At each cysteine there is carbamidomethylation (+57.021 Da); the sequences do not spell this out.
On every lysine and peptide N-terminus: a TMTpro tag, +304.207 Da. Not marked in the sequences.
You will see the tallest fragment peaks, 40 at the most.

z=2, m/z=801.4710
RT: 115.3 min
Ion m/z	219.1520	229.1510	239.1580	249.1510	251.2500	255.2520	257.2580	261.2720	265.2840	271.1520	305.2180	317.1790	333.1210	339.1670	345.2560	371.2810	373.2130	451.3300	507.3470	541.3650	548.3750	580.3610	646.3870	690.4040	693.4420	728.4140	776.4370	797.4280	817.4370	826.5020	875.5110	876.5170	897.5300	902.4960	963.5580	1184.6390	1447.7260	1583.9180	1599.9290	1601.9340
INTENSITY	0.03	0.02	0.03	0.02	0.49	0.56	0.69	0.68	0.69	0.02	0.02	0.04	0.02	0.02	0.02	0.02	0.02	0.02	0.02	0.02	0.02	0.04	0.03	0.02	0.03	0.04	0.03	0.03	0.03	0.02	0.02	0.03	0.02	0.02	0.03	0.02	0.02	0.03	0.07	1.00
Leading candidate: LSAEAVFEK [0.90]
Modified residues: only the fixed ones; Elemental formula: C61[13C]14H122N12[15N]4O21; Monoisotopic mass: 1600.9322 Da; Mass error: -2.9 ppm; Explained intensity: 23%; Backbone bonds with an ion: 5 of 8; Order not shown by the fragments: S2-E4, E8-K9
Peak identities:
- 548.3750: a3
- 580.3610: y2
- 776.4370: b5
- 826.5020: y4
- 875.5110: b6
- 897.5300: y5
- 1184.6390: y8
- 1601.9340: precursor

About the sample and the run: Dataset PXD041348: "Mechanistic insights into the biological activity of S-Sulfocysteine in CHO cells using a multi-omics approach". Origin (species): Cricetulus griseus. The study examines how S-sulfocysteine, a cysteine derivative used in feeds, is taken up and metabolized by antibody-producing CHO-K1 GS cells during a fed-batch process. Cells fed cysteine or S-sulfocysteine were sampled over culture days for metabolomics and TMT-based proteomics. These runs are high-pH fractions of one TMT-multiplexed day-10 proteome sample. Experimental condition: run type: fraction series; strain: CHO-K1 GS; material: cells; extract: tryptic peptides, high pH reversed-phase fraction; fraction: fraction 3. Cleavage enzyme: trypsin. The instrument was timsTOF Pro.